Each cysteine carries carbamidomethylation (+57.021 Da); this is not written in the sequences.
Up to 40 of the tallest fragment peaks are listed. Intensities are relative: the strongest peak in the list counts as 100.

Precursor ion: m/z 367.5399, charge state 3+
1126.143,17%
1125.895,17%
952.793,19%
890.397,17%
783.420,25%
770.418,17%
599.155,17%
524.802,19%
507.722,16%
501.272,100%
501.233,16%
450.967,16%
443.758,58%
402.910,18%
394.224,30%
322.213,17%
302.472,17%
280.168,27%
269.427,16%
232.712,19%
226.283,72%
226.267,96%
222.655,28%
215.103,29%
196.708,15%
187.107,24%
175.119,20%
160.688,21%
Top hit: VDVVEDIRR [99%]
Chemical formula: C46H81N15O16; Precursor mass error: -0.6 ppm; Matched intensity: 41%; Bond coverage: 6 of 8; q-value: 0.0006; From protein: Deoxyhypusine synthase (CHLRE_01g018950v5, A0A2K3E612); Position in protein: 210-218; Organism: Chlamydomonas reinhardtii; Measured neutral mass: 1099.598 Da; Order not shown by the fragments: V4-E5, I7-R8
Assignments: 175.119 = y1 | 187.107 = a2 | 215.103 = b2 | 222.655 = y3^2 | 280.168 = y4^2 | 394.224 = y6^2 | 443.758 = y7^2 | 501.272 = y8^2 | 770.418 = y6-NH3

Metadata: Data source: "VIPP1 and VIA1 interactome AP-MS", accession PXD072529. Species listed for the study: Synechocystis sp. PCC 6803 and Chlamydomonas reinhardtii. Digitonin lysis, anti-VIPP1 (Protein A Dynabeads) or anti-FLAG M2 immunoprecipitation, SDS-PAGE, in-gel reduction, alkylation and trypsin digestion; nano-LC C18 with Orbitrap Exploris 480 FAIMS DDA or Orbitrap Astral DIA. Sample conditions: extract: co-immunoprecipitation eluate, in-gel trypsin digest. The protease here was trypsin. Spectra were acquired by HCD fragmentation.